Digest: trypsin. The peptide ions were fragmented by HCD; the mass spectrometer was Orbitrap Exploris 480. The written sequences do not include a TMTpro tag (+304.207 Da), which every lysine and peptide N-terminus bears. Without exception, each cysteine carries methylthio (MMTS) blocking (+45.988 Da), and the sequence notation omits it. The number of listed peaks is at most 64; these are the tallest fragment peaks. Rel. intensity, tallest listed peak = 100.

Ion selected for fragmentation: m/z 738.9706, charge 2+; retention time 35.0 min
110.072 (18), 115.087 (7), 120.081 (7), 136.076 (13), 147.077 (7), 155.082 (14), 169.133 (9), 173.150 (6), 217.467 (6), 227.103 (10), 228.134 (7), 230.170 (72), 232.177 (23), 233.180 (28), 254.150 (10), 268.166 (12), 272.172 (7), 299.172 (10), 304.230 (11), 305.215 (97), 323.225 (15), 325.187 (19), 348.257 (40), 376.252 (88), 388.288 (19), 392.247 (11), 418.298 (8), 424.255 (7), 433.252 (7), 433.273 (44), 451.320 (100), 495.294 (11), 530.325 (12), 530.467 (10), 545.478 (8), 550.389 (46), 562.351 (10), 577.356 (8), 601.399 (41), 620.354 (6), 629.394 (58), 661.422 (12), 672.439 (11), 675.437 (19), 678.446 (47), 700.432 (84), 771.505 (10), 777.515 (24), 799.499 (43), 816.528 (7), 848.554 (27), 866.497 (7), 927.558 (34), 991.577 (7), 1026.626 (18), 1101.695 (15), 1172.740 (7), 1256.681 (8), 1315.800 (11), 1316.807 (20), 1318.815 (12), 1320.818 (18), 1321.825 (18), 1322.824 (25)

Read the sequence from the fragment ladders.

Precursor neutral mass is 1475.927 Da (m/z 738.9706, charge state 2+).

y ladder from the C-terminus, baseline water + proton = 19.018:
y1 451.320: +432.302 = K(+304.21)
y2 550.389: +99.069 = V
y3 678.446: +128.057 = Q
y4 777.515: +99.069 = V
y5 848.554: +71.039 = A
y ion 1101.695: +253.141 = possibly P + R (order not shown)
Taking the last y ion from MH+ leaves 375.24 = A with the terminal +304.21

b series from the N-terminal end, starting value H+ (1.007):
b1 376.252: +375.245 = A with the terminal +304.21
b2 433.273: +57.021 = G
b3 530.325: +97.052 = P
b4 629.394: +99.069 = V
b5 700.432: +71.038 = A
b6 799.499: +99.067 = V
b7 927.558: +128.059 = Q
b8 1026.626: +99.068 = V
Final b -> MH+ less water: 432.30 = K(+304.21)

The peptide AGPVAVQVK is the match, with a theoretical mass of 1475.932 Da.

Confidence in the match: almost certain
Labelled peaks: y1 at 451.320, y2 at 550.389, y3 at 678.446, y4 at 777.515, y5 at 848.554, y8 at 1101.695, b1 at 376.252, b2 at 433.273, b3 at 530.325, b4 at 629.394, b5 at 700.432, b6 at 799.499, b7 at 927.558, b8 at 1026.626, y3-NH3 at 661.422, a1 at 348.257, a4 at 601.399, a5 at 672.439, a6 at 771.505, int GP at 155.082, int VQ at 228.134, int GPV at 254.150, int PVA at 268.166, int AVQ at 299.172, int GPVA at 325.187, int PVAVQ at 495.294, intact tag at 305.215